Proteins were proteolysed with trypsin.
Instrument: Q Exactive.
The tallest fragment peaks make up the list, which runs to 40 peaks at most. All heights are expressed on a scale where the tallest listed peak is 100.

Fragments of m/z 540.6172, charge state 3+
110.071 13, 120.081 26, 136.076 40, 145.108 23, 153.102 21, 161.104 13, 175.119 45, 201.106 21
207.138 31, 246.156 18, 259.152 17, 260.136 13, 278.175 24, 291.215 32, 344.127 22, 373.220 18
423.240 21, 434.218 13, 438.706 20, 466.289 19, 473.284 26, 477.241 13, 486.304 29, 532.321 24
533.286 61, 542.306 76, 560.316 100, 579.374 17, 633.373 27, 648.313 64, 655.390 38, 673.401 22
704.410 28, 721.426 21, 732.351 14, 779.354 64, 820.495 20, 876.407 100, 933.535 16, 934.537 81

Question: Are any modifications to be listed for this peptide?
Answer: Yes, modified as follows: an iTRAQ 4-plex tag on the N-terminus and carbamidomethylation on C12.

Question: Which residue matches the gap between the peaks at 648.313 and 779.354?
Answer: Here the gap is 131.041, a match for methionine (M) with its residue mass of 131.040.

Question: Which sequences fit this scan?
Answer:
1. (+144.10)-TLGGSIAPMDVC(+57.02)VR | 0.99

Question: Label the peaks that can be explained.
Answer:
m/z 145.108: intact tag
m/z 175.119: y1
m/z 246.156: b1
m/z 344.127: PMD internal
m/z 434.218: y3
m/z 438.706: y7++
m/z 473.284: b4
m/z 532.321: a5
m/z 533.286: y4
m/z 542.306: b5-H2O
m/z 560.316: b5
m/z 648.313: y5
m/z 655.390: b6-H2O
m/z 673.401: b6
m/z 779.354: y6
m/z 876.407: y7

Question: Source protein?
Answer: N-acetylglucosamine-6-phosphate deacetylase (Amdhd2, Q8JZV7), residues 327 to 340.